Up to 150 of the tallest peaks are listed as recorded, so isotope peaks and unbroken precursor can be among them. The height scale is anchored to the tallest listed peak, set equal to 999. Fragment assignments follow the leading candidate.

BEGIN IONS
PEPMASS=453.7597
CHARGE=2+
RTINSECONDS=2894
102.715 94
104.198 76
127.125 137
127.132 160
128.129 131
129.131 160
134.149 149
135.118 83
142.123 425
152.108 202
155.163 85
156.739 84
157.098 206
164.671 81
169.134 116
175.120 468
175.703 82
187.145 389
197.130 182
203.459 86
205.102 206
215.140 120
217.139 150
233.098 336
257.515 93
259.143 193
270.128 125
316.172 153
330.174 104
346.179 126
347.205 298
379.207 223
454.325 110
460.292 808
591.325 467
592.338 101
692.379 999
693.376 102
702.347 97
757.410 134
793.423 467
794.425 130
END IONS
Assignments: 175.120 -> y1, 187.145 -> a2, 197.130 -> b2-H2O, 205.102 -> internal TM-CO, 215.140 -> b2, 233.098 -> internal TM, 259.143 -> y2-NH3, 316.172 -> internal MLA, 330.174 -> y3-NH3, 346.179 -> internal TML, 347.205 -> y3, 460.292 -> y4, 591.325 -> y5, 692.379 -> y6, 793.423 -> y7, 794.425 -> y7 iso1
Hits:
- LTTMLATR (99%)
Calculated monoisotopic mass: 905.5004 Da
Intensity explained: 61%
Bonds covered: 6 of 7
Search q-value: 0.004
Measured neutral mass: 905.505 Da

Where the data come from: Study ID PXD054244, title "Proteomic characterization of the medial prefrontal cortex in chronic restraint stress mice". The sample was prepared from Mus musculus. Experimental condition: material: medial prefrontal cortex. Protein cleavage by trypsin. Instrument of acquisition: Orbitrap Fusion Lumos.